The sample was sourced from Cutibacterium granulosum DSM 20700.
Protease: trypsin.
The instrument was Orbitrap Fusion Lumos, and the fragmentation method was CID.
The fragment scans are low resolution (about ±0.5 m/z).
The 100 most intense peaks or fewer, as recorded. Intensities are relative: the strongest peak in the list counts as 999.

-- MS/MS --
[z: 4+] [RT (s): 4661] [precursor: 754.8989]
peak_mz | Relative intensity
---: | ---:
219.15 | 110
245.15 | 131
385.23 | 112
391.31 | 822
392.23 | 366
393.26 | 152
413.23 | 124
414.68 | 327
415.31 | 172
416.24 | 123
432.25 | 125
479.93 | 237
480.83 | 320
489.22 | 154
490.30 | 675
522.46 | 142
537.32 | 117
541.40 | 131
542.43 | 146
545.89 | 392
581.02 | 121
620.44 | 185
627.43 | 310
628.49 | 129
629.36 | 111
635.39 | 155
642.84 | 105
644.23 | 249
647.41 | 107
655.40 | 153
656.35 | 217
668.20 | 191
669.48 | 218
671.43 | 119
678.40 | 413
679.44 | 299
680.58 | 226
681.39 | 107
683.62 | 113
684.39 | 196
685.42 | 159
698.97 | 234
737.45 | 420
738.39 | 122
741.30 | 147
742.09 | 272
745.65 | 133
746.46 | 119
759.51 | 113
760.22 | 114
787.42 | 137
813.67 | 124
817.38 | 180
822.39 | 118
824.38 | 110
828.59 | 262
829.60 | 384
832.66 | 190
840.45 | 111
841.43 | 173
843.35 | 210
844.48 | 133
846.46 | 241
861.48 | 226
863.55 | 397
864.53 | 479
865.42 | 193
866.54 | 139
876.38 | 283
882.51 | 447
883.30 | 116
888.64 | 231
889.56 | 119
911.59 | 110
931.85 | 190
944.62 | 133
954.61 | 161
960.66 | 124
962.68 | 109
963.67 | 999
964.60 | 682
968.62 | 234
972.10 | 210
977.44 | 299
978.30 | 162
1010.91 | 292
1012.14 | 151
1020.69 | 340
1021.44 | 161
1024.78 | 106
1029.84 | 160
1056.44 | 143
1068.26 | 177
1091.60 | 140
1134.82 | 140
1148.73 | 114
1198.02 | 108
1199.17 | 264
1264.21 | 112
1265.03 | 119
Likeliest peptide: GHDVIPSASLLYNDPTLLFVNAGMVPFK with an M+1 precursor - uncertain, 55%; alternatively GHDVIPSASLLYN(deam)DPTLLFVNAGMVPFK - outside chance, 30%; alternatively something unlisted - outside chance, 15%
From protein: Alanine--tRNA ligase (alaS, U1F2J0) | Protein positions: 18-45 | Protein's organism: Cutibacterium granulosum
Peak labels, assuming the first:
y17^2+	963.67
y3	391.31
y4	490.30
b9	864.53
y6	678.40
y8	863.55
b11^2+	545.89
b12^2+	627.43
b10	977.44
b14^2+	742.09
y22^2+	1199.17
b9-18 or y8-17	846.46
b13^2+	684.39
b9 13C	865.42
b10 13C	978.30
b5	522.46
y10-18	1091.60
y9	962.68